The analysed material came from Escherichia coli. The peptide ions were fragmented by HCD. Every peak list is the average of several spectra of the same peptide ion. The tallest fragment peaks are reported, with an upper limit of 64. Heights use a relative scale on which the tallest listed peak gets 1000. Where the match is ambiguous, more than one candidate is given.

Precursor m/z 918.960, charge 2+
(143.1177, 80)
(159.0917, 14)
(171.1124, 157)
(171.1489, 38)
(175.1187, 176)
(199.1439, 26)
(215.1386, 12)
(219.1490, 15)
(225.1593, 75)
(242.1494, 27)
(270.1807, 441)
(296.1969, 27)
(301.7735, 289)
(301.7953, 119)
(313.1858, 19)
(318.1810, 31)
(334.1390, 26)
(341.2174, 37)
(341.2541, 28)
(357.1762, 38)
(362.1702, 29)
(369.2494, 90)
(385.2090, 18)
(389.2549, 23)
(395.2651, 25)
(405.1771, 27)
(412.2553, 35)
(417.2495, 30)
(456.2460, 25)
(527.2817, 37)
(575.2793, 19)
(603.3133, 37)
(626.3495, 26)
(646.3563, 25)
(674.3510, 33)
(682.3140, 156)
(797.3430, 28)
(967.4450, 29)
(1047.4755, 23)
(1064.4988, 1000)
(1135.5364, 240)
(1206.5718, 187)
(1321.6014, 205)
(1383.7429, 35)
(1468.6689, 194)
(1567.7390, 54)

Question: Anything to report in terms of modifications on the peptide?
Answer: Nope.

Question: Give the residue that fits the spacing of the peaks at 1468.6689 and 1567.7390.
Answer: Measured gap 99.0701 versus residue mass 99.0684: a match to valine (V).

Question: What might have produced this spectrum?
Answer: GLVVFDAAPGLDSEAGYR
P(correct): 0.99

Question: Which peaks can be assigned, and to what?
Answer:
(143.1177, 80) a2
(159.0917, 14) unknown
(171.1124, 157) b2
(171.1489, 38) internal VV-CO
(175.1187, 176) y1
(199.1439, 26) internal VV
(215.1386, 12) unknown
(219.1490, 15) unknown
(225.1593, 75) unknown
(242.1494, 27) unknown
(270.1807, 441) b3
(296.1969, 27) unknown
(301.7735, 289) unknown
(301.7953, 119) unknown
(313.1858, 19) unknown
(318.1810, 31) unknown
(334.1390, 26) internal FDA
(341.2174, 37) unknown
(341.2541, 28) a4
(357.1762, 38) unknown
(362.1702, 29) internal VFD
(369.2494, 90) b4
(385.2090, 18) unknown
(389.2549, 23) unknown
(395.2651, 25) unknown
(405.1771, 27) internal FDAA
(412.2553, 35) unknown
(417.2495, 30) unknown
(456.2460, 25) unknown
(527.2817, 37) unknown
(575.2793, 19) unknown
(603.3133, 37) unknown
(626.3495, 26) unknown
(646.3563, 25) unknown
(674.3510, 33) unknown
(682.3140, 156) y6
(797.3430, 28) y7
(967.4450, 29) y9
(1047.4755, 23) y10-NH3
(1064.4988, 1000) y10
(1135.5364, 240) y11
(1206.5718, 187) y12
(1321.6014, 205) y13
(1383.7429, 35) unknown
(1468.6689, 194) y14
(1567.7390, 54) y15

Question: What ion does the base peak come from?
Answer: The ion observed at m/z 1064.4988 is y10. It represents the last 10 residues (PGLDSEAGYR), charge 1+.

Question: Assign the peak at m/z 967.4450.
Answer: The signal at m/z 967.4450 corresponds to y9, namely the last 9 residues (GLDSEAGYR), charge 1+.